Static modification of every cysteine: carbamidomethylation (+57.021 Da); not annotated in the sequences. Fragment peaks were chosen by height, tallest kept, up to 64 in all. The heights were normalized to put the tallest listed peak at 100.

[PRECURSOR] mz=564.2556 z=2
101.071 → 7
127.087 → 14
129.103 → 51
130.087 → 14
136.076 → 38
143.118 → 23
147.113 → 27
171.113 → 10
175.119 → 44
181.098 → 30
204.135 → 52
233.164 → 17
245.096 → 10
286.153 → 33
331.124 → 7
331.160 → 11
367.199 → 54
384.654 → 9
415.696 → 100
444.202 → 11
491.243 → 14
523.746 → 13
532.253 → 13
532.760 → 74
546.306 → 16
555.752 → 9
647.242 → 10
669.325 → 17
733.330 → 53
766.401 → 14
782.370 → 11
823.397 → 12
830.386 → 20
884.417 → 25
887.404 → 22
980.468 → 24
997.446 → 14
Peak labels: 367.20 y3 | 204.14 y2 | 129.10 y1-H2O | 136.08 immonium Y | 181.10 b2-CH4SO | 147.11 y1 | 980.47 y9 | 130.09 y1-NH3 | 782.37 y7 | 245.10 b2 | 331.12 internal TDN
Peptide call: M(ox)PTDNSVYGK
Est. probability: 99%
Calculated monoisotopic mass: 1126.4965 Da; Mass error: +0.2 ppm; Intensity explained: 34%; Protein match: GH18077p (Dmel\CG6614, Q9VKG0); Species: Drosophila melanogaster; Measured neutral mass: 1126.497 Da; Stretches of unproven order: D4-V7

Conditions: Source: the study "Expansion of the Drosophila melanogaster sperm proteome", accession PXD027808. Organism: Drosophila melanogaster. Sample details: strain: w1118; material: sperm from seminal vesicles; time: 7 days old; medium: cornmeal medium. The peptides result from digestion with trypsin. The mass spectrometer was Q Exactive.